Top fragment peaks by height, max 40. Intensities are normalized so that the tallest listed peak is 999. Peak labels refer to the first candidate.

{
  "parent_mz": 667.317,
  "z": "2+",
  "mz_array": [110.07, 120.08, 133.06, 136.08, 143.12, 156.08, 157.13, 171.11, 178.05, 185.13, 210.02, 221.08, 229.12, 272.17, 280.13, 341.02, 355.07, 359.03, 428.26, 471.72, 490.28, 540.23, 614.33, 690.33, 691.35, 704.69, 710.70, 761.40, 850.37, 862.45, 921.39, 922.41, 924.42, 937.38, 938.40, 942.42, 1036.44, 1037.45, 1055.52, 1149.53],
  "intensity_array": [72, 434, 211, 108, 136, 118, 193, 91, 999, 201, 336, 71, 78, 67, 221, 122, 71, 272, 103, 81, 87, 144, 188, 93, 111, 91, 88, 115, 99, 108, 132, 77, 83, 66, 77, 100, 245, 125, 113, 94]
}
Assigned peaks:
mz,ion
690.33,y(6)
850.37,y(7)
921.39,y(8)
1036.44,y(9)
1149.53,y(10)
185.13,b(2)
157.13,a(2)
Likeliest peptide: ALIDAC[+57.0215]IEEDGK - 0.55 or ALIDAC[+57.0215]LEEDGK - 0.25

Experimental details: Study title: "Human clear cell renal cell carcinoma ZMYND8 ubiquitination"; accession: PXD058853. Source species: Homo sapiens. The study asks how the ubiquitin ligase adaptor SPOP modifies ZMYND8 in clear cell renal cell carcinoma and drives mTOR inhibitor resistance. For this dataset, tagged ZMYND8 was co-expressed with ubiquitin and SPOP in 293T cells and immunopurified (anti-HA or anti-Flag) to map ubiquitination sites. Sample conditions: strain: HEK293T; material: cell lysate immunoprecipitate; genotype: overexpression of tagged ZMYND8, ubiquitin and SPOP. Peptides were produced with trypsin as the protease. Instrument: LTQ Orbitrap Elite. The software merged each recognised isotope cluster into one peak at charge 1.